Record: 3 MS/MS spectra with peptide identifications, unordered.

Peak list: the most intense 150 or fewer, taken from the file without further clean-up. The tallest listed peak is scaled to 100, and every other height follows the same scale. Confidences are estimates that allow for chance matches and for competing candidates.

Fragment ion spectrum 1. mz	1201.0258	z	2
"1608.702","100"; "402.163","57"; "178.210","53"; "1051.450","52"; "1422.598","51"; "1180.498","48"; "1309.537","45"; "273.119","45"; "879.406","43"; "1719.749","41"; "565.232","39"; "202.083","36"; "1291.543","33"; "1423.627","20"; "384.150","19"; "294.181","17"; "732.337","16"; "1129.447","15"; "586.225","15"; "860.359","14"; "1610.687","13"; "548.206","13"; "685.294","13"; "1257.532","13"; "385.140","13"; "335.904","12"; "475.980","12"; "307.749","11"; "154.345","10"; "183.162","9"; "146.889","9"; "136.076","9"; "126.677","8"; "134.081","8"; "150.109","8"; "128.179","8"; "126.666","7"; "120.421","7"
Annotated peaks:
136.076  imm. Y
202.083  b2
273.119  b3
294.181  y2
384.150  b4-H2O
385.140  b4-NH3
402.163  b4
548.206  b5-NH3
565.232  b5
732.337  y6
860.359  y14-NH3^2
879.406  y7
1051.450  y9
1180.498  y10
1291.543  y11-H2O
1309.537  y11
1422.598  y12
1608.702  y13
1719.749  y14-NH3
Interpretation: SNAEYVQWLEEGDFHDADFK picked at isotope +1
Assignment confidence: 99%
Chemical formula: C108H146N26O37; Intensity explained: 73%; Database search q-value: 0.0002; Order taken from the database: S1-N2, V6-Q7, G12-D13, H15-D18, F19-K20

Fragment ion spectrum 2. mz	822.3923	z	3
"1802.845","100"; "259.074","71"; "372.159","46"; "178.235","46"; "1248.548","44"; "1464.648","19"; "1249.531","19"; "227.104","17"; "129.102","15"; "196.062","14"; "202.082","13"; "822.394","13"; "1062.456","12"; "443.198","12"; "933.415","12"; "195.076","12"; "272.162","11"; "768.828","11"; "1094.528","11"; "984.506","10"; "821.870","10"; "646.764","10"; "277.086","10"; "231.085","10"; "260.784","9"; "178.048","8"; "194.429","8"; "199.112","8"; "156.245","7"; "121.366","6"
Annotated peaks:
129.102  y1-H2O
227.104  internal PE
259.074  b2-H2O
272.162  internal LAS
277.086  b2
372.159  b3-H2O
443.198  b4-H2O
933.415  y8
1062.456  y9
1094.528  b19^2
1248.548  y10
1802.845  y15
Interpretation: EM[Oxidation]LASLPELSKWEVDEENAEK picked at isotope +2
Assignment confidence: 90%
Chemical formula: C106H167N25O40S; Intensity explained: 61%; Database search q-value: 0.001; Order taken from the database: E1-M2, L3-L6, P7-K11, V14-A19, E20-K21

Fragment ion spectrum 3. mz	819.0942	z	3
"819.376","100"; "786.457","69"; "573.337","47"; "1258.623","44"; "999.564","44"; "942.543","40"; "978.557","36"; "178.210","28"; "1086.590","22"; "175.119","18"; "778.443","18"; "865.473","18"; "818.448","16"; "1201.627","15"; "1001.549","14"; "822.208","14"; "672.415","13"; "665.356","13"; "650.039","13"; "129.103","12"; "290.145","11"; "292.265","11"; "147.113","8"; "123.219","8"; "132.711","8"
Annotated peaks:
175.119  y1
573.337  y5
665.356  b6
672.415  y6
778.443  b7
786.457  y7
865.473  b8
942.543  y9
978.557  b9
999.564  y10
1086.590  y11
1201.627  y12
1258.623  y13
Interpretation: KPEPNVLSLM[Oxidation]AGDSGGVNVGELVR picked at isotope +1
Assignment confidence: 99%
Chemical formula: C104H176N30O36S; Intensity explained: 62%; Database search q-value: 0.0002; Order taken from the database: K1-V6, M10-A11, G16-V17, G20-V23

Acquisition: Species in the dataset: Spodoptera frugiperda and Trichoplusia ni. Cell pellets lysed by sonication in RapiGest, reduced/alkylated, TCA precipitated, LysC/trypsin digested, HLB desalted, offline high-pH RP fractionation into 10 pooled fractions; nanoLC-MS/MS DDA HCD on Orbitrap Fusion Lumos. Recorded for this sample: strain: High Five; material: cells; extract: tryptic peptides, high pH reversed-phase prefractionated; method: MaxQuant Andromeda peak list, HCD FTMS. Proteins were subjected to digestion with trypsin. Multiply charged fragments may be listed at their singly charged m/z, since the data were charge-deconvoluted.